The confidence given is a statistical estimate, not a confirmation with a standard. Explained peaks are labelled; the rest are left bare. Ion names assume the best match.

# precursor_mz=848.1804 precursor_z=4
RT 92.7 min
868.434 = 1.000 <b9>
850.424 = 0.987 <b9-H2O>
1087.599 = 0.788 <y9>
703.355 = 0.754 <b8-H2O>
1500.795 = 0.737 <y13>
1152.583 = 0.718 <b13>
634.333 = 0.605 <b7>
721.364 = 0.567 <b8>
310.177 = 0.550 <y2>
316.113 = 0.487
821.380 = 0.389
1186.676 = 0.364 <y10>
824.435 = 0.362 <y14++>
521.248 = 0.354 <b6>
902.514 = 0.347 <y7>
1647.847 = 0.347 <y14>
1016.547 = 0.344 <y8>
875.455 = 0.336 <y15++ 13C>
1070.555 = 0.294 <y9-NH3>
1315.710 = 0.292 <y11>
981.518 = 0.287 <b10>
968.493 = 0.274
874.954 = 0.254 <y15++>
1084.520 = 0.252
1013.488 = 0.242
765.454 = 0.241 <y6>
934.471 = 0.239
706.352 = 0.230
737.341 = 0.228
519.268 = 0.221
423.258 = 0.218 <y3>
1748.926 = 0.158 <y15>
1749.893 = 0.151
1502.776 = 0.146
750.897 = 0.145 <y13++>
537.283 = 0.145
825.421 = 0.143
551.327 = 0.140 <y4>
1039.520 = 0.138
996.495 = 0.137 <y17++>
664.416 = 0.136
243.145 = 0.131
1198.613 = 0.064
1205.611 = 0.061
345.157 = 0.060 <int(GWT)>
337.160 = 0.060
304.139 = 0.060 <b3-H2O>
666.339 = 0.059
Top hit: SPHGAALSFLGGGVFGWTFGQEVANHTLQLYK
Confidence: firm
Modifications: none
Chemical formula: C158H229N41O43
Matched intensity: 75%
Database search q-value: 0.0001
Residues whose order the peaks leave open: S1-A6, V14-F15, G16-W17, G20-Q21, T27-L28, Y31-K32

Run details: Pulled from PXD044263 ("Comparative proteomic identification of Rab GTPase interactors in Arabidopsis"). The sample originates from Arabidopsis thaliana. Recorded for this sample: strain: Col-0; material: roots; treatment: naphthyl acetic acid; dose: 5 µM; time: 3 days after treatment (17 days growth); medium: 0.3x Murashige and Skoog, 1% sucrose, liquid; extract: anti-GFP co-immunoprecipitation of crosslinked microsomes. The protease here was trypsin. Spectrometer: Q Exactive.